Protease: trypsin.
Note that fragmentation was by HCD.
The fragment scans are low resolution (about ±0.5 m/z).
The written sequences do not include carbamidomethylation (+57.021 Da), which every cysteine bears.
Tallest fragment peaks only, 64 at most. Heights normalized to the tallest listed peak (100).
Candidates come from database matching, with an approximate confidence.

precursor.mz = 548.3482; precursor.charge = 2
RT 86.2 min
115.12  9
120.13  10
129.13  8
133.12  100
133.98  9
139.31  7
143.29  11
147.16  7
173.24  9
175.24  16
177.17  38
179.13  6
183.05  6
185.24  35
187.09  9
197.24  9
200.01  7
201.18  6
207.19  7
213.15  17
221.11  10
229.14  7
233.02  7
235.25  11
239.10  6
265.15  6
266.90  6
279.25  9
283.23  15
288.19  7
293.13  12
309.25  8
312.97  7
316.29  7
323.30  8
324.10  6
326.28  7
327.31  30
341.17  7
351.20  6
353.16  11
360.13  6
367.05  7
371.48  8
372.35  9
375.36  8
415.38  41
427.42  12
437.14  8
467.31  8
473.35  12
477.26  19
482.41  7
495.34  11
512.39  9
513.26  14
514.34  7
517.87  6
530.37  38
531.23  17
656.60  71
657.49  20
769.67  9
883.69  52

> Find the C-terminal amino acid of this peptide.
It is arginine (R).

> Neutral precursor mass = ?
From (m/z − 1.00728) × 2 we get 1094.682 Da.

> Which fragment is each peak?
{"y1": 175.24, "y2": 288.19, "y3": 375.36, "y6": 656.60, "y7": 769.67, "y8": 883.69, "b2": 213.15, "b3": 327.31, "b3-18": 309.25, "a2": 185.24, "y6 13C": 657.49}

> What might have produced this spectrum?
  VINLPALSLR	almost certain, 99%

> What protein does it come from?
Uncharacterized protein (DR_0831, Q9RW38), residues 121 to 130.

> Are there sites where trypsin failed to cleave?
Zero missed sites.

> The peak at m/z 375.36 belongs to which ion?
The peak at m/z 375.36 is the ion y3, which here means the last 3 residues (SLR), charge 1+.